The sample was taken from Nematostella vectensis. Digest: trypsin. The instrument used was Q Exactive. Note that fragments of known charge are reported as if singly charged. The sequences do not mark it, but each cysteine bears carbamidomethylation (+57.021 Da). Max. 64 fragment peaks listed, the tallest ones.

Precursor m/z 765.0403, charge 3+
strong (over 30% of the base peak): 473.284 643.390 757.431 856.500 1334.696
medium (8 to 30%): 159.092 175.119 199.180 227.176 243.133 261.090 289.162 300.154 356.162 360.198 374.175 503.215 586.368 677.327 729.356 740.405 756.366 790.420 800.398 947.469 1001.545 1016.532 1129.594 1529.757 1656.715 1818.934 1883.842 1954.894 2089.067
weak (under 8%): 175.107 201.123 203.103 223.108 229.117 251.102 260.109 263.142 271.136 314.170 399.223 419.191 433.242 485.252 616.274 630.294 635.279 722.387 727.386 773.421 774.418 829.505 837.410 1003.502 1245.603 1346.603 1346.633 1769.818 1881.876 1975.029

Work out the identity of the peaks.
175.119 (y1), 289.162 (y2), 360.198 (y3), 473.284 (y4), 586.368 (y5), 643.390 (y6), 757.431 (y7), 856.500 (y8), 1016.532 (y9), 1245.603 (y11), 227.176 (b2), 399.223 (b4), 630.294 (b6), 729.356 (b7), 800.398 (b8), 947.469 (b9), 740.405 (y7-NH3), 199.180 (a2)

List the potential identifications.
LIGDACVAFTDNCVNGIIANR - 99%

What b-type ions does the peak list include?
b2, b4, b6, b7, b8 and b9.

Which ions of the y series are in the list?
y1, y2, y3, y4, y5, y6, y7, y8, y9 and y11.

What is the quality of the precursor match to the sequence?
The error is 0.0 ppm relative to the theoretical m/z of 765.0403.

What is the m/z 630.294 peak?
Peak at m/z 630.294, assigned b6: the first 6 residues (LIGDAC), charge 1+.